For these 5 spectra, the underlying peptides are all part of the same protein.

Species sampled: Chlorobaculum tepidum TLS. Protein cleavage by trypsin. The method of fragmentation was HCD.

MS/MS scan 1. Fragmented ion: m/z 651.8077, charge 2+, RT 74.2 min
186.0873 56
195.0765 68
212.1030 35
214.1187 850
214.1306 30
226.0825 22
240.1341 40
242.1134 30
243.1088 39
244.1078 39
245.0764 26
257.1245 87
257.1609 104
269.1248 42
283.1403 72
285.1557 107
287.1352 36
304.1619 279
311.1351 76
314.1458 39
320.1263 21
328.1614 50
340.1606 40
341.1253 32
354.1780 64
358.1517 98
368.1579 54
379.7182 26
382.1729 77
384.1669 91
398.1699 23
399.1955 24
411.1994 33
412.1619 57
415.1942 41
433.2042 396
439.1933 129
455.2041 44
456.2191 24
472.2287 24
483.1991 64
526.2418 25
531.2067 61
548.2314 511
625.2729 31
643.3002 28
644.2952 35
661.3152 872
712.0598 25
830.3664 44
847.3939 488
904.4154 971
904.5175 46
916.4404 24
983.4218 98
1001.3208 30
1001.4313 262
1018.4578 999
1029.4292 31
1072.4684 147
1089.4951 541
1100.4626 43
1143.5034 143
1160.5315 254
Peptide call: AAAANGWIDEER
Est. probability: 99%
Marked peaks: 186.0873 = int AN, 214.1187 = b3, 243.1088 = int ANG, 244.1078 = int GW, 245.0764 = int DE, 257.1245 = int AAN, 257.1609 = a4, 285.1557 = b4, 287.1352 = y2-NH3, 304.1619 = y2, 314.1458 = int AANG, 328.1614 = int AAAN, 358.1517 = int NGW, 382.1729 = b5-NH3, 399.1955 = b5, 415.1942 = y3-H2O, 433.2042 = y3, 439.1933 = b6-NH3, 456.2191 = b6, 531.2067 = y4-NH3, 548.2314 = y4, 625.2729 = b7-NH3, 643.3002 = precursor-NH3++, 661.3152 = y5, 830.3664 = y6-NH3, 847.3939 = y6, 904.4154 = y7, 1001.4313 = y8-NH3, 1018.4578 = y8, 1072.4684 = y9-NH3, 1089.4951 = y9, 1143.5034 = y10-NH3, 1160.5315 = y10

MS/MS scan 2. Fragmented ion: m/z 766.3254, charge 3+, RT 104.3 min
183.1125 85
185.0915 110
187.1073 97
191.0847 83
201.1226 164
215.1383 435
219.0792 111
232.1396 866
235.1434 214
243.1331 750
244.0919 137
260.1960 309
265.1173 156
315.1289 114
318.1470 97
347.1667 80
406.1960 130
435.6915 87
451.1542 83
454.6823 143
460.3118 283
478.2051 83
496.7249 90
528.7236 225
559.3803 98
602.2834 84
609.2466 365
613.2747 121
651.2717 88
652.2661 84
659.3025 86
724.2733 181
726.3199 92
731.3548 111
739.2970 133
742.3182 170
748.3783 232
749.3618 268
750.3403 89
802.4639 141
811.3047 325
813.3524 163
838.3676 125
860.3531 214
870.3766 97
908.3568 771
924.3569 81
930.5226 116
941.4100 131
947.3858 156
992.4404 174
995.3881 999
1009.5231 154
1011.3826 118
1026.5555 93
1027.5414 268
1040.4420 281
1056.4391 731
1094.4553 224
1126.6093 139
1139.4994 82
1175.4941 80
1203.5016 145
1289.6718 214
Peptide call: M[Oxidation]AVSHAEAGADFVSPSDMMDGR
Est. probability: 99%
Marked peaks: 185.0915 = int SP, 187.1073 = int VS, 191.0847 = a2, 219.0792 = b2, 232.1396 = y2, 244.0919 = int GAD, 315.1289 = int AGAD, 318.1470 = b3, 347.1667 = y3, 435.6915 = b9++, 454.6823 = y8++, 478.2051 = y4, 528.7236 = b11++, 609.2466 = y5, 613.2747 = b6, 724.2733 = y6, 742.3182 = b7, 811.3047 = y7, 813.3524 = b8, 870.3766 = b9, 908.3568 = y8, 941.4100 = b10, 992.4404 = b11-CH4SO, 995.3881 = y9, 1056.4391 = b11, 1094.4553 = y10, 1203.5016 = b12

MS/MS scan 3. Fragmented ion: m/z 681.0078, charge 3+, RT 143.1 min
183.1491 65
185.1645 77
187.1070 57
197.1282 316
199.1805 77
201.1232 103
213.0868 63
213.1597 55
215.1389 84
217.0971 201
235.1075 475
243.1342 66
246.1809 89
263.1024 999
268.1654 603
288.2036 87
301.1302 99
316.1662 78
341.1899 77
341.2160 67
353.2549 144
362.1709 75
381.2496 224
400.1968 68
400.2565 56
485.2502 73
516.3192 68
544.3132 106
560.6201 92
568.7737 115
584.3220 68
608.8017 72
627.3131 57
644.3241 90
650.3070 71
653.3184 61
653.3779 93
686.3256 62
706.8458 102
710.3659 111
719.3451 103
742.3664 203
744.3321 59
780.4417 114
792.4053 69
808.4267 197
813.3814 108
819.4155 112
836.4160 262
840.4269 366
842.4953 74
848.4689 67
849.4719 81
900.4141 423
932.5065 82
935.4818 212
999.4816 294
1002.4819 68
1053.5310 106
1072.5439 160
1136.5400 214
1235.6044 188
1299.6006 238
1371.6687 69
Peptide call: FDVPVAIYHVSGEYAM[Oxidation]VK
Est. probability: 99%
Marked peaks: 187.1070 = int VS, 197.1282 = int VP, 235.1075 = a2, 246.1809 = y2, 263.1024 = b2, 268.1654 = int PVA, 301.1302 = int YH, 362.1709 = b3, 381.2496 = int PVAI, 400.1968 = int YHV, 400.2565 = y4-CH4SO, 485.2502 = int AIYH, 544.3132 = int PVAIY, 560.6201 = y15+++, 568.7737 = y10++, 627.3131 = y5, 650.3070 = y11++, 706.8458 = y12++, 710.3659 = y13-CH4SO++, 742.3664 = y13++, 808.4267 = y15-CH4SO++, 813.3814 = y7, 836.4160 = y8-CH4SO, 840.4269 = y15++, 900.4141 = y8, 935.4818 = y9-CH4SO, 999.4816 = y9, 1072.5439 = y10-CH4SO, 1136.5400 = y10, 1235.6044 = y11-CH4SO, 1299.6006 = y11

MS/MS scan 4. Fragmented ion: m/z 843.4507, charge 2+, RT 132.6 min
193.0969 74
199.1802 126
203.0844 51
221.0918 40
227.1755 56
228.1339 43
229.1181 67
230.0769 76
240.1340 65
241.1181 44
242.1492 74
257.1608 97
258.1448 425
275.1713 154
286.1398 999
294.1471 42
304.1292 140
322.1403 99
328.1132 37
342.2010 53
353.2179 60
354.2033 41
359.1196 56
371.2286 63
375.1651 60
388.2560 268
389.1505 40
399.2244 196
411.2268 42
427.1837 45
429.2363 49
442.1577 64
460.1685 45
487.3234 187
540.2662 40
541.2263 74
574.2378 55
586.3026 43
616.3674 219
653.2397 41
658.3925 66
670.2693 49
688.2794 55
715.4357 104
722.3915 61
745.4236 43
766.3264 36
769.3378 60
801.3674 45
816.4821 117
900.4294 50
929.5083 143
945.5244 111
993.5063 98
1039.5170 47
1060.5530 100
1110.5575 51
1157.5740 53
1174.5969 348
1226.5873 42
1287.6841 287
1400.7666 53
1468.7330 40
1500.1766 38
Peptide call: DGIILNDETVEVLQK
Est. probability: 99%
Marked peaks: 199.1802 = int II-CO, 227.1755 = int II, 228.1339 = int LN, 229.1181 = int VE, 230.0769 = int ND, 242.1492 = int LQ, 257.1608 = y2-H2O, 258.1448 = a3, 275.1713 = y2, 286.1398 = b3, 342.2010 = int EVL, 359.1196 = int NDE, 371.2286 = y3-NH3, 388.2560 = y3, 399.2244 = b4, 429.2363 = int TVEV, 460.1685 = int NDET, 487.3234 = y4, 616.3674 = y5, 715.4357 = y6, 816.4821 = y7, 945.5244 = y8, 1060.5530 = y9, 1157.5740 = y10-NH3, 1174.5969 = y10, 1287.6841 = y11, 1400.7666 = y12

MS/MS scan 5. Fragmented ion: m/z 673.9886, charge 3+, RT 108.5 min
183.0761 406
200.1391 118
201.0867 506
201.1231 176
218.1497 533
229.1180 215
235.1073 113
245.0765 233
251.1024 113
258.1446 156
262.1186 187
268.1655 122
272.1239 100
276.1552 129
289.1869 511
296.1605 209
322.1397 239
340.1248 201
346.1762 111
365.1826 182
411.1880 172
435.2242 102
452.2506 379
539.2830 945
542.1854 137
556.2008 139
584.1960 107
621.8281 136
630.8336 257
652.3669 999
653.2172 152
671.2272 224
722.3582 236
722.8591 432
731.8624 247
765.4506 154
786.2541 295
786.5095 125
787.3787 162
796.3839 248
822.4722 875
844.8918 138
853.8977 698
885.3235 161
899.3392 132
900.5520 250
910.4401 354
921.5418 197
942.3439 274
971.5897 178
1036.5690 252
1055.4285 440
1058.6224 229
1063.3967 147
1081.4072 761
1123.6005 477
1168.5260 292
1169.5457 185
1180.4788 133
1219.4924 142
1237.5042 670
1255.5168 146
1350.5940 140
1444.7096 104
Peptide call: EALDESDHSDVGILSYAAK
Est. probability: 99%
Marked peaks: 183.0761 = b2-H2O, 200.1391 = y2-H2O, 201.0867 = b2, 201.1231 = y2-NH3, 218.1497 = y2, 229.1180 = int LD, 235.1073 = int YA, 245.0765 = int DE, 251.1024 = int SY, 272.1239 = int DVG, 289.1869 = y3, 296.1605 = b3-H2O, 322.1397 = int SYA, 340.1248 = int SDH, 411.1880 = b4-H2O, 435.2242 = y4-NH3, 452.2506 = y4, 539.2830 = y5, 621.8281 = y12-H2O++, 630.8336 = y12++, 652.3669 = y6, 722.8591 = y14-H2O++, 731.8624 = y14++, 765.4506 = y7, 787.3787 = y15-H2O++, 796.3839 = y15++, 822.4722 = y8, 844.8918 = y16-H2O++, 853.8977 = y16++, 910.4401 = y17++, 921.5418 = y9, 1036.5690 = y10, 1081.4072 = b10-H2O, 1123.6005 = y11, 1180.4788 = b11-H2O, 1237.5042 = b12-H2O, 1255.5168 = b12, 1350.5940 = b13-H2O, 1444.7096 = y14-H2O

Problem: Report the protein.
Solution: Delta-aminolevulinic acid dehydratase (hemB, Q8KCJ0).

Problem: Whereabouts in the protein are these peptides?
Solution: DGIILNDETVEVLQK (140-154), MAVSHAEAGADFVSPSDMMDGR (155-176), EALDESDHSDVGILSYAAK (182-200), FDVPVAIYHVSGEYAMVK (269-286), AAAANGWIDEER (287-298).

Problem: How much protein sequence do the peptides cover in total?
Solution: 86/328 residues (26%).